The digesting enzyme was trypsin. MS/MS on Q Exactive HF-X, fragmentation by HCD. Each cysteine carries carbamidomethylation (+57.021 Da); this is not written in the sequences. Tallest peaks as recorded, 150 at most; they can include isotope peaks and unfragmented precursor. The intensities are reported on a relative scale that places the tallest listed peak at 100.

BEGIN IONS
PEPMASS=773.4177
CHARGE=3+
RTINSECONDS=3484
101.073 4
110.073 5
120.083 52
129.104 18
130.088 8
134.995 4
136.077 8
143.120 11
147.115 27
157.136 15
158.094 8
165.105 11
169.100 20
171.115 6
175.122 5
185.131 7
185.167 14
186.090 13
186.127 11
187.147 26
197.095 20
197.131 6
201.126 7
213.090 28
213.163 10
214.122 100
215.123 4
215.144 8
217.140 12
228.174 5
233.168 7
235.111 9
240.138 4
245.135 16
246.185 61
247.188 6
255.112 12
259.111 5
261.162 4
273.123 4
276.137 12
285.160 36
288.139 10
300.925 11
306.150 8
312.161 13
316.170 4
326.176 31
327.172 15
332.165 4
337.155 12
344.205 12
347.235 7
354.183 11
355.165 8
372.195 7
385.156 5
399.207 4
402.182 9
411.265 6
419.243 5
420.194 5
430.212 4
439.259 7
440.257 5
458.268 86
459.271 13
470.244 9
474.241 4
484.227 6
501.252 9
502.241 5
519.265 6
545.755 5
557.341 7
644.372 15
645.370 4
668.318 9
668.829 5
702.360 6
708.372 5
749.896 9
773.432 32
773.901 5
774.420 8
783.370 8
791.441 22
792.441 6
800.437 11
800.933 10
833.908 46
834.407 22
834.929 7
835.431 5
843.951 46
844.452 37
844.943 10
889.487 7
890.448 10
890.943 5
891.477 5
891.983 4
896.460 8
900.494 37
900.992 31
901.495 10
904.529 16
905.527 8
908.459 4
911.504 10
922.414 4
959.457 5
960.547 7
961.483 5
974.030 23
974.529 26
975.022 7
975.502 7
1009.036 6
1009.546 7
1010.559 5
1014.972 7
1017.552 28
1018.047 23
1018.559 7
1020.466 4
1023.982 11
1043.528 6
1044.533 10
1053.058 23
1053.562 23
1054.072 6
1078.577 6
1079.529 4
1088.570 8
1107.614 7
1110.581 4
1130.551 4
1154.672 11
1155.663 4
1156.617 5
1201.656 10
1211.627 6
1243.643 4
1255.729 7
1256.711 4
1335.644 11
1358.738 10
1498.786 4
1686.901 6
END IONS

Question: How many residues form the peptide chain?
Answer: Residues: 21.

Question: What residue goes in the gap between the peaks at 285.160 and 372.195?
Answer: The residue mass of serine (S) is 87.032, which matches the gap of 87.035.

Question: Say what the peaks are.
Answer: y_1 (147.115); y_2 (246.185); y_4 (458.268); y_5 (557.341); y_6 (644.372); y_7 (791.441); y_8 (904.529); y_10 (1154.672); y_11 (1255.729); y_14++ (800.437); y_15 (1686.901); y_15++ (843.951); y_16++ (900.494); y_17++ (974.030); y_18++ (1017.552); y_19++ (1053.058); b_2 (214.122); b_3 (285.160); b_4 (372.195); b_5 (519.265); y_1-H2O (129.104); y_1-NH3 (130.088); y_2-H2O (228.174); y_4-H2O (440.257); y_18-NH3++ (1009.036); b_2-NH3 (197.095); b_4-H2O (354.183); b_4-NH3 (355.165); b_5-H2O (501.252); b_5-NH3 (502.241); b_7-NH3 (702.360); a_2 (186.127); int(NA-CO) (158.094); int(NA) (186.090); int(VP) (197.131); int(IS) (201.126); int(PD) (213.090); int(FI-CO) (233.168); int(SF) (235.111); int(NAS-H2O) (255.112); int(FI) (261.162); int(NAS) (273.123); int(ASF-H2O) (288.139); int(ASF) (306.150); int(VPD) (312.161); int(NASF) (420.194); imm H (110.073); imm F (120.083); b_2 isotope (215.123); y_2 isotope (247.188); y_4 isotope (459.271); y_6 isotope (645.370); y_7 isotope (792.441); y_14++ isotope (800.933); y_15++ isotope (844.452); y_16++ isotope (900.992); y_16++ 2nd isotope (901.495); y_8 isotope (905.527); y_17++ isotope (974.529); y_18-NH3++ isotope (1009.546); y_18++ isotope (1018.047); y_19++ isotope (1053.562); y_19++ 2nd isotope (1054.072)

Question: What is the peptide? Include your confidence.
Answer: VNASFISTNETHLLFSVPDVK
Confidence: secure, 99%
Close rivals: -

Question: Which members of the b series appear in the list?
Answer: b2, b3, b4 and b5.

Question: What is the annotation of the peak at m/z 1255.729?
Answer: m/z 1255.729 is identified as y_11, representing the last 11 residues (THLLFSVPDVK), charge 1+.

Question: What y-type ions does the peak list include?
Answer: y1, y2, y4, y5, y6, y7, y8, y10, y11, y14, y15, y16, y17, y18 and y19.

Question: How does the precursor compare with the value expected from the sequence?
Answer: Theory gives m/z 773.4057; the error is then +15.5 ppm.